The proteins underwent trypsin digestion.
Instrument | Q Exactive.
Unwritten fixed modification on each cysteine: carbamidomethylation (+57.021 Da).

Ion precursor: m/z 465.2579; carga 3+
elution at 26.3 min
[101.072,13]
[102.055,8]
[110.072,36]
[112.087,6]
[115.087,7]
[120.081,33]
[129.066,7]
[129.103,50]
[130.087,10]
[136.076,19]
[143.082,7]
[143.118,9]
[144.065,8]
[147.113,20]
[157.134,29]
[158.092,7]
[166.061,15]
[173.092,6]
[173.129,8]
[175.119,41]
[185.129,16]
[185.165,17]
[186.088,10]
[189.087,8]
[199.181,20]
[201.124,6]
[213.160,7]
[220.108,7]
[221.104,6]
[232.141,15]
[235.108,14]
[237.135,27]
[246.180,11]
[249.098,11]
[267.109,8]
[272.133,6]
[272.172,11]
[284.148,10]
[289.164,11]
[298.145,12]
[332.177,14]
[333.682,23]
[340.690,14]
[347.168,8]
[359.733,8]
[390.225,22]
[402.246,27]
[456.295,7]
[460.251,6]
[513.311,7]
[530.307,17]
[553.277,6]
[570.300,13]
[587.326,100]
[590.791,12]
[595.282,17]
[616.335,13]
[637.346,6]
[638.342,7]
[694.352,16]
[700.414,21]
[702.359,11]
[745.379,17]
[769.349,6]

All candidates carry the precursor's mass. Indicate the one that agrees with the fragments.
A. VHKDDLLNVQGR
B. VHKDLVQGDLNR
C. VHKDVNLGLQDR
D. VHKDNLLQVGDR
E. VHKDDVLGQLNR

E
Matching b and y ions: 5 for A, 5 for B, 2 for C, 3 for D and 10 for E.

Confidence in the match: 0.99
Identified fragments: {"imm Q": 101.072, "imm H": 110.072, "imm R-17": 112.087, "y1-17": 158.092, "y1": 175.119, "b2": 237.135, "y2-17": 272.133, "y2": 289.164, "b5^2+": 298.145, "y3": 402.246, "y4": 530.307, "y5-17": 570.300, "y5": 587.326, "b5": 595.282, "b6": 694.352, "y6": 700.414}